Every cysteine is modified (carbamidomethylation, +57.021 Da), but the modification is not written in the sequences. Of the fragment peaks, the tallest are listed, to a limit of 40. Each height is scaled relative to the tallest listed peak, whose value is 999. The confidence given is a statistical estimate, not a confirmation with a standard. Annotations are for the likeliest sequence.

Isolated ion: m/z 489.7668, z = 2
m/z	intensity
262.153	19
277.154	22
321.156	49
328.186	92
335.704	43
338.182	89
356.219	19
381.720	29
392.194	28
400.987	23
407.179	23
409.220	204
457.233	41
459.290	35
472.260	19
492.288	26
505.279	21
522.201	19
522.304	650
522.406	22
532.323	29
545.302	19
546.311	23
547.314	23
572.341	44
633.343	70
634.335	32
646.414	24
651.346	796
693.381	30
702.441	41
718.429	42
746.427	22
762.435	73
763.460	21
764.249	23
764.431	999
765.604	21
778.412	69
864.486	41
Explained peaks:
| m/z | ion |
|---|---|
| 338.182 | y2 |
| 409.220 | y3 |
| 522.304 | y4 |
| 651.346 | y5 |
| 764.431 | y6 |
| 328.186 | b3 |
| 457.233 | b4 |
| 321.156 | y2-NH3 |
| 392.194 | y3-NH3 |
| 505.279 | y4-NH3 |
| 746.427 | y6-H2O |
| 356.219 | internal LEL |
Match: DVLELAYR
Confidence: secure, 99%
Modifications: none
Calculated mass: 977.5182 Da
Precursor mass error: +0.9 ppm
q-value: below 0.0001
From protein: Beta sliding clamp (dnaN, Q1DFQ6)

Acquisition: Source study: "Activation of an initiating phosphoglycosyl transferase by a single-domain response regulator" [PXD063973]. Sampled organism(s): Myxococcus xanthus DK 1622. Conditions of this sample: strain: DK1622 background; material: cells. The protease here was trypsin. Setup: Orbitrap Exploris 480, HCD.